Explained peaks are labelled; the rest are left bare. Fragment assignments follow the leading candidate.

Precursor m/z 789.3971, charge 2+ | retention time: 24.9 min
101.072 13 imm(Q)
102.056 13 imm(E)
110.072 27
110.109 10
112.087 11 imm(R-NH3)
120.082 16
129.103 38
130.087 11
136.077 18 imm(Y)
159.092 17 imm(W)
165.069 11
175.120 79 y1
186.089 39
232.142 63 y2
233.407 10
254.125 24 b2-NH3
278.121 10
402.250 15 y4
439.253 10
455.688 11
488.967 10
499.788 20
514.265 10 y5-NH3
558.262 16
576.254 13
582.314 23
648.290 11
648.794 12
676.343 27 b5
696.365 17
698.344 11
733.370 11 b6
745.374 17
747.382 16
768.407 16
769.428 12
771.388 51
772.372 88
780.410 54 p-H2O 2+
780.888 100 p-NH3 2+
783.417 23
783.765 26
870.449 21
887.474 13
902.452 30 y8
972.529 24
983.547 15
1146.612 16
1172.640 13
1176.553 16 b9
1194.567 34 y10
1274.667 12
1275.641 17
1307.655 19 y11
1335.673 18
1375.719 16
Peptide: NRLYEGWQEAVGR, 99%
Formula: C69H104N22O21; Precursor mass error: +3.2 ppm; Share of listed intensity explained: 43%; Cleavages seen: 7 of 12; Source protein: Glycerol kinase (glpK, A0A8S0WKX7); Position in protein: 479-491; Protein's organism: Acididesulfobacillus acetoxydans; Neutral mass: 1576.780 Da; Order taken from the database: N1-R2, Y4-E5, W7-E9, A10-V11

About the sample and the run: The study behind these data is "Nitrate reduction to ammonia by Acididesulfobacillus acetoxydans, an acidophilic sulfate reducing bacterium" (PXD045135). Sample species: Acididesulfobacillus acetoxydans. The protease here was trypsin. The fragmentation method was HCD, and the measurements were made on Orbitrap Exploris 480.